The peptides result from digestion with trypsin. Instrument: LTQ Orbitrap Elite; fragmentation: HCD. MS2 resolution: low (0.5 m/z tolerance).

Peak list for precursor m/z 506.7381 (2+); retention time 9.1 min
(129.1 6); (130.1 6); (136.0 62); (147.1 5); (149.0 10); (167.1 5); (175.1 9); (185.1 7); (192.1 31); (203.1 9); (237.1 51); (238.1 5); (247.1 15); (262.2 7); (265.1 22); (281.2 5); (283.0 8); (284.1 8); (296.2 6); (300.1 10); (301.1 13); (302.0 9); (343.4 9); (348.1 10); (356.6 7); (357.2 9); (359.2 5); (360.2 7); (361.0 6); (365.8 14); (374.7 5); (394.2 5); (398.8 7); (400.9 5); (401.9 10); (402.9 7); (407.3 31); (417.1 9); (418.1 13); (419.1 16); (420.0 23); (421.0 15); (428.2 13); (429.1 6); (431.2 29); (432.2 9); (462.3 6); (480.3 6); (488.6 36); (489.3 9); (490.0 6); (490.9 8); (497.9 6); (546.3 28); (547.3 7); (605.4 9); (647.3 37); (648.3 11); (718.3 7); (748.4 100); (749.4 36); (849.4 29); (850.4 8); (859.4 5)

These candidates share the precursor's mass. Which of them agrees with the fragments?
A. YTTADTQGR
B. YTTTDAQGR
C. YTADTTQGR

The answer is B, YTTTDAQGR. How many b and y ions match? 8 for A, 10 for B and 7 for C.

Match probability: 99%
Marked peaks: 175.1 -> y1, 360.2 -> y3, 431.2 -> y4, 546.3 -> y5, 647.3 -> y6, 748.4 -> y7, 374.7 -> y7++, 849.4 -> y8, 265.1 -> b2, 247.1 -> b2-H2O, 348.1 -> b3-H2O, 237.1 -> a2, 497.9 -> parent-H2O++, 432.2 -> y4 iso1, 547.3 -> y5 iso1, 648.3 -> y6 iso1, 749.4 -> y7 iso1, 850.4 -> y8 iso1